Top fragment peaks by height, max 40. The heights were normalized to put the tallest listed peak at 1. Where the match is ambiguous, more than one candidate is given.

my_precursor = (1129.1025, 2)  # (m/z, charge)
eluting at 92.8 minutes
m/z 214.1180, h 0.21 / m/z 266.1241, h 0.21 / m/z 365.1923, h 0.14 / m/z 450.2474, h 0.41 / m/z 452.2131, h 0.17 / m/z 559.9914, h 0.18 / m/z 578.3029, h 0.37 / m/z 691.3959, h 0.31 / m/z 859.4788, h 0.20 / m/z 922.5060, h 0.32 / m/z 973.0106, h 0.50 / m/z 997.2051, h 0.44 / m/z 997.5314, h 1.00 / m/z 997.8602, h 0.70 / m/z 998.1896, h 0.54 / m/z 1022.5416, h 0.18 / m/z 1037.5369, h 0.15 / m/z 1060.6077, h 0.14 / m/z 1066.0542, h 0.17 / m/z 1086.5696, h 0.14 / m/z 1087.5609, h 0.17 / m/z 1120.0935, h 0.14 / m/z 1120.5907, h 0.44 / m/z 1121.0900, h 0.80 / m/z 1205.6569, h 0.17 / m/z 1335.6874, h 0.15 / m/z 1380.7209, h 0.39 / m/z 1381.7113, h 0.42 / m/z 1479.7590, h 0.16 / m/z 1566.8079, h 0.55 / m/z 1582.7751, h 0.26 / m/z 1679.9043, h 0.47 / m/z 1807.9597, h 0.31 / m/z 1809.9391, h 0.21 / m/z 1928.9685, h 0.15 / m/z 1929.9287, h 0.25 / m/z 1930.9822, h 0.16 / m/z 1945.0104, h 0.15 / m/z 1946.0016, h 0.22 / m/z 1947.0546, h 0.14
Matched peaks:
m/z 214.1180: b2
m/z 266.1241: internal HQ
m/z 365.1923: internal VHQ
m/z 450.2474: b4
m/z 578.3029: b5
m/z 691.3959: b6
m/z 859.4788: b8-H2O
m/z 922.5060: y8
m/z 973.0106: y17++
m/z 1022.5416: y18++
m/z 1037.5369: y9
m/z 1120.0935: p-H2O++
m/z 1120.5907: p-NH3++
m/z 1121.0900: p-NH3++ isotope
m/z 1335.6874: b12
m/z 1380.7209: y12
m/z 1566.8079: y14
m/z 1679.9043: y15
m/z 1807.9597: y16
m/z 1945.0104: y17
m/z 1946.0016: y17 isotope
Leading candidate: NVVHQLSVTLEDLYNGATRK
P(correct): 0.90
Modifications: none; Monoisotopic mass: 2256.1862 Da; Precursor error: +1.9 ppm; Matched intensity: 54%; Precursor neutral mass: 2256.190 Da

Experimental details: The sample was taken from Homo sapiens. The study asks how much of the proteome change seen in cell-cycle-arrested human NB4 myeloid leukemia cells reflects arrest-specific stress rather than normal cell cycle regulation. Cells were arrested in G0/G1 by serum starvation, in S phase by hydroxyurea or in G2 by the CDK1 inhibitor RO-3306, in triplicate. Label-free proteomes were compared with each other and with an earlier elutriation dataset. The sample: strain: NB4; material: cells; medium: RPMI-1640; method: label-free nanoLC-MS/MS, Q Exactive, Top10 HCD. Peptides were produced with trypsin as the protease. MS2 fragmentation method: HCD.